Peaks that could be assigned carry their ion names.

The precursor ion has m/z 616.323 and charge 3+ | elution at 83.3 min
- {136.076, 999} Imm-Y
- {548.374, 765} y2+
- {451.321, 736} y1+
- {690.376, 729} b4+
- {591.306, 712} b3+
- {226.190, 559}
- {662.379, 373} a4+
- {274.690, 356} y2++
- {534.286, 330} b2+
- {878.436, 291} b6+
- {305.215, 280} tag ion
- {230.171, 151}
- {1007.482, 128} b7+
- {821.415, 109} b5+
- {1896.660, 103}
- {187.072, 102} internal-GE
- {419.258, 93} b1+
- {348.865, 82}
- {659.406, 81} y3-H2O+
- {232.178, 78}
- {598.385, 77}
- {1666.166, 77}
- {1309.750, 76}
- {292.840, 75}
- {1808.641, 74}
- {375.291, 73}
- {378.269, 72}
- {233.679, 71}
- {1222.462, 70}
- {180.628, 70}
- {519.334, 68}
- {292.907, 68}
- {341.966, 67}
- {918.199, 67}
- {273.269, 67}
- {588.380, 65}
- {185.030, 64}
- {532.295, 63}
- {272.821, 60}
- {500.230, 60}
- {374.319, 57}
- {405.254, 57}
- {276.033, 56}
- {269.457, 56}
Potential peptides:
  [+304.2071]-NDGVMGEYEPK[+304.2071], 99%
Modified residues: a TMTpro tag on the N-terminus and a TMTpro tag on K11; Calculated mass: 1845.9428 Da; Backbone bonds with an ion: 9 of 10; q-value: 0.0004

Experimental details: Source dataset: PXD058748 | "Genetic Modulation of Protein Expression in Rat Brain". The sample was sourced from Rattus norvegicus. Proteolysis was carried out with trypsin. Acquisition: HCD on Orbitrap Fusion.